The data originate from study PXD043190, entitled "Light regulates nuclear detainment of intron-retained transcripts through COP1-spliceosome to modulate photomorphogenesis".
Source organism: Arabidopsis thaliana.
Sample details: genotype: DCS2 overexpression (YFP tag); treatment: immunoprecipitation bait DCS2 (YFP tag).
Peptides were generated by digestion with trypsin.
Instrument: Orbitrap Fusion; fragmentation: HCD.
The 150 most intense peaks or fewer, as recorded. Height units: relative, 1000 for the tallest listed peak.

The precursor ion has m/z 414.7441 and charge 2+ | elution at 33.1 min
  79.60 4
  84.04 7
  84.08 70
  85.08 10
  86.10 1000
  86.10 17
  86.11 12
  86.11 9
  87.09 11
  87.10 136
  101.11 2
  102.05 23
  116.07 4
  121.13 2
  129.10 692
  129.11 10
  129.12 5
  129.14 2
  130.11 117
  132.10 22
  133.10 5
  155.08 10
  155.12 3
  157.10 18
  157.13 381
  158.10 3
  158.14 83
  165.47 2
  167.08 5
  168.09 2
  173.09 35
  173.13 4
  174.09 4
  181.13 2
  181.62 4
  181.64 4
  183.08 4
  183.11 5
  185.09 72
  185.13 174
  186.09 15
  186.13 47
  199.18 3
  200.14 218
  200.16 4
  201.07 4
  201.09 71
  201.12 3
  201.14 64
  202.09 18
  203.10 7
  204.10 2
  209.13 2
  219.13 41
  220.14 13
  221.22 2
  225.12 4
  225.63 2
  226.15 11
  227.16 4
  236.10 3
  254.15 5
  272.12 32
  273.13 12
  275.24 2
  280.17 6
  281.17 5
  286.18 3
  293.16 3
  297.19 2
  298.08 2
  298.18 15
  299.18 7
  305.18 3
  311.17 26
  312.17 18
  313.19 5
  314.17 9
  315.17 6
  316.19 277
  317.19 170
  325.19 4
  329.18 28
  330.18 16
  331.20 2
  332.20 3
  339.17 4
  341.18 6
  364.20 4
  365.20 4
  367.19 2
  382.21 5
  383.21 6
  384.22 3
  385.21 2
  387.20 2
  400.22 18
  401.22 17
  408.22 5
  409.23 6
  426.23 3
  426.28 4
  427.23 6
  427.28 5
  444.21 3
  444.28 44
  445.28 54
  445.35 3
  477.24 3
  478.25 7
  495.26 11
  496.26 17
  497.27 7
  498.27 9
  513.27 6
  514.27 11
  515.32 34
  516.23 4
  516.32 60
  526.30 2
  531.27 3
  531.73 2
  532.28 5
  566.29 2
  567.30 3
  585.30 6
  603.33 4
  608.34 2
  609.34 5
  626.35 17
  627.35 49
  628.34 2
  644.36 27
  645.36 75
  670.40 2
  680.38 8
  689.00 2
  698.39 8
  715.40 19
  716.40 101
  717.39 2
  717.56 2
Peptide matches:
1) LAEAKPSL | 99%
Modified residues: none
Formula: C37H65N9O12
Theoretical neutral mass: 827.4753 Da
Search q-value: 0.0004
Species: Arabidopsis thaliana
Observed mass: 827.474 Da
Cleavage: one end was not made by the enzyme
Peak labels:
| m/z | ion |
|---|---|
| 86.10 | Imm-L/I |
| 157.13 | a2 |
| 316.19 | y3 |
| 200.14 | internal AK |
| 185.13 | b2 |
| 158.14 | a2 isotope |
| 185.09 | internal PS |
| 201.09 | internal AE |
| 84.08 | Imm-K-NH3 |
| 186.13 | b2 isotope |
| 444.28 | y4 |
| 219.13 | y2 |
| 173.09 | internal AE-CO |
| 515.32 | y5 |
| 272.12 | internal AEA |
| 329.18 | internal EAK |
| 644.36 | y6 |
| 311.17 | internal EAK-H2O |
| 102.05 | Imm-E |
| 132.10 | y1 |
| 715.40 | y7 |
| 202.09 | internal AE isotope |
| 400.22 | internal AEAK |
| 157.10 | internal PS-CO |
| 626.35 | y6-H2O |
| 186.09 | internal PS isotope |
| 298.18 | y3-H2O |
| 220.14 | y2 isotope |
| 273.13 | internal AEA isotope |
| 226.15 | internal KP |
| 85.08 | Imm-K-NH3 isotope |
| 314.17 | b3 |
| 84.04 | Imm-E-H2O |
| 299.18 | y3-H2O isotope |
| 313.19 | internal KPS |
| 167.08 | internal PS-H2O |
| 133.10 | y1 isotope |
| 174.09 | internal AE-CO isotope |
| 183.08 | internal AE-H2O |
| 227.16 | internal KP isotope |
| 201.12 | y2-H2O |
| 426.23 | internal EAKP |
| 158.10 | internal PS-CO isotope |
| 384.22 | internal AKPS |
| 286.18 | a3 |
| 297.19 | internal AKP |
| 101.11 | Imm-K |
| 367.19 | b4-H2O |